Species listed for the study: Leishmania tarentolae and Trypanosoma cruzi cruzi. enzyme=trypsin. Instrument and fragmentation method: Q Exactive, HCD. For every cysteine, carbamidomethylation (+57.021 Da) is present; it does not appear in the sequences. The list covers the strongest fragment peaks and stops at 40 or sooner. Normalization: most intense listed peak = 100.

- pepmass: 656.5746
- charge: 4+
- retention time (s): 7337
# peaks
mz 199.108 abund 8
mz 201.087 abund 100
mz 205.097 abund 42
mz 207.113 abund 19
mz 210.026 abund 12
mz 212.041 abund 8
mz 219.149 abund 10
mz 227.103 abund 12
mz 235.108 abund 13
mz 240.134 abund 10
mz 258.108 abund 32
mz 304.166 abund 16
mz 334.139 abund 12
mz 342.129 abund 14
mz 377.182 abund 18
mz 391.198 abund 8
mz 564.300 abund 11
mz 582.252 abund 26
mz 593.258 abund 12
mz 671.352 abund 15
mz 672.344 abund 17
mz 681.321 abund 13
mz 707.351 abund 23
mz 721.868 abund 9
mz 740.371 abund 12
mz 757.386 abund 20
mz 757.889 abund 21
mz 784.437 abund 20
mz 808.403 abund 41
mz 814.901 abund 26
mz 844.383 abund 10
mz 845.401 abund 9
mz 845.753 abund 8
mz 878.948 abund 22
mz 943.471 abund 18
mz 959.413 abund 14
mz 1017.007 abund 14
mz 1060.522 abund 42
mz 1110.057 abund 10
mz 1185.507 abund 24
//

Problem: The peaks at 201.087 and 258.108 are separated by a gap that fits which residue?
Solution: Spacing 57.021 -> glycine (G), residue mass 57.021.

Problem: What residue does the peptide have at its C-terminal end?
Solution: Arginine (R).

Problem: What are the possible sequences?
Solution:
* AEGFVSFEKDAVTDRWVCHLTR: 0.99

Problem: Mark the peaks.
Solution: y8^2+ = 564.300; y11^2+ = 721.868; y12^2+ = 757.386; y13^2+ = 814.901; y14^2+ = 878.948; y15^2+ = 943.471; y16^2+ = 1017.007; y17^2+ = 1060.522; y17^3+ = 707.351; y18^2+ = 1110.057; y18^3+ = 740.371; y20^3+ = 808.403; b2 = 201.087; b3 = 258.108; int GF = 205.097; int SF-CO = 207.113; int SF = 235.108; int GFV = 304.166; int EGF = 334.139; int GFVS = 391.198; y12^2+ isotope = 757.889
Further peaks fit a co-eluting peptide: WKADGLLPEDYVYEDR, 3+, precursor 656.98. Ions: y4 = 582.252; b6 = 671.352; y5 = 681.321; b7 = 784.437; y6 = 844.383; y7 = 959.413; y9 = 1185.507